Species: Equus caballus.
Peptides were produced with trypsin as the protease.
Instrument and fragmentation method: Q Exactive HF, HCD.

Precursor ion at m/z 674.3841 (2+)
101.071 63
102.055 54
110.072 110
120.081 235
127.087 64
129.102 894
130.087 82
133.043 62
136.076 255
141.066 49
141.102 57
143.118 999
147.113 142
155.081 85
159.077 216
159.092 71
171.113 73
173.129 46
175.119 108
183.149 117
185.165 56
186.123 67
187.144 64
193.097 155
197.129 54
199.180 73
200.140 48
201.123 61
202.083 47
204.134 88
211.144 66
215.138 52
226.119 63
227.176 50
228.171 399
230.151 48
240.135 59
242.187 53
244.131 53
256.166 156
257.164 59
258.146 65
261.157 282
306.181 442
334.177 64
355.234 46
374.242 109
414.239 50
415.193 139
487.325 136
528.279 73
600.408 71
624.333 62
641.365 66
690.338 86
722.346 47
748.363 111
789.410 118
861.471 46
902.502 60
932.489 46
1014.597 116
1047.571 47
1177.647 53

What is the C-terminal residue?
Residue: lysine (K).

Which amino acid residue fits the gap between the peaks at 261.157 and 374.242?
Subtraction gives 113.085, which matches the residue mass of leucine or isoleucine (L/I) (113.084).

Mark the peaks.
147.113 is y1, 261.157 is y2, 374.242 is y3, 487.325 is y4, 600.408 is y5, 1014.597 is y9, 1177.647 is y10, 171.113 is b1, 334.177 is b2, 748.363 is b6, 129.102 is y1-H2O, 130.087 is y1-NH3, 244.131 is y2-NH3, 143.118 is a1, 306.181 is a2, 415.193 is int(NSNV), 136.076 is immonium Y

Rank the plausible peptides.
1) (cam)-LYNSNVILINK - 90%

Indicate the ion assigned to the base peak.
At m/z 143.118 the ion is a1, which denotes the first residue (L), charge 1+, minus CO.

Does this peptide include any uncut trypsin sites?
No missed cleavages.